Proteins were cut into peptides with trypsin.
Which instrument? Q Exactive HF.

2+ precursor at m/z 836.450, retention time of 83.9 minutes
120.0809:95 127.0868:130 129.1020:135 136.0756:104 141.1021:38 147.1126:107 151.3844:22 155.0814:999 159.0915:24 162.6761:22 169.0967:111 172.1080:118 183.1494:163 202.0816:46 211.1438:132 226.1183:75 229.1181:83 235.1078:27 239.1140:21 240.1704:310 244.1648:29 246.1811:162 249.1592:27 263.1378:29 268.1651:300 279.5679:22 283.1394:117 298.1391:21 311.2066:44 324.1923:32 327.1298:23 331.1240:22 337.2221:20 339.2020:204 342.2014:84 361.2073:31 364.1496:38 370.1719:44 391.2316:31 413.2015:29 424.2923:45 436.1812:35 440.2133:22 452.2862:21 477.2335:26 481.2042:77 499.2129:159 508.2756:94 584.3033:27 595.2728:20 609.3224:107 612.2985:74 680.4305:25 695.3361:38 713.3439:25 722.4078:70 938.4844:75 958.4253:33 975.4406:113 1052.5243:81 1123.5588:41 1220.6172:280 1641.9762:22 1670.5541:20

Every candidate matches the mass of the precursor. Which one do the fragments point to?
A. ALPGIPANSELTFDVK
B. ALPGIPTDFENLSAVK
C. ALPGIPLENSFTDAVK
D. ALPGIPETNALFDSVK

The answer is A. Looking at matched b and y ions, we get 12 for A, 6 for B, 6 for C and 6 for D.

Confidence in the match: 98%
Peak identities: {"int(LPG)": 268.1651, "y11": 1220.6172, "b4": 339.2020, "y2": 246.1811, "int(PANSE)": 499.2129, "y1-H2O": 129.1020, "int(PAN)": 283.1394, "y5": 609.3224, "y1": 147.1126, "imm F": 120.0809, "y4": 508.2756, "y9": 1052.5243, "y8": 938.4844, "int(PANSEL)": 612.2985, "y6": 722.4078, "a5": 424.2923, "int(PANS)": 370.1719, "a4": 311.2066, "y10": 1123.5588, "int(TFD)": 364.1496, "y3": 361.2073, "int(LTFD)": 477.2335, "int(NSE)": 331.1240, "b5": 452.2862}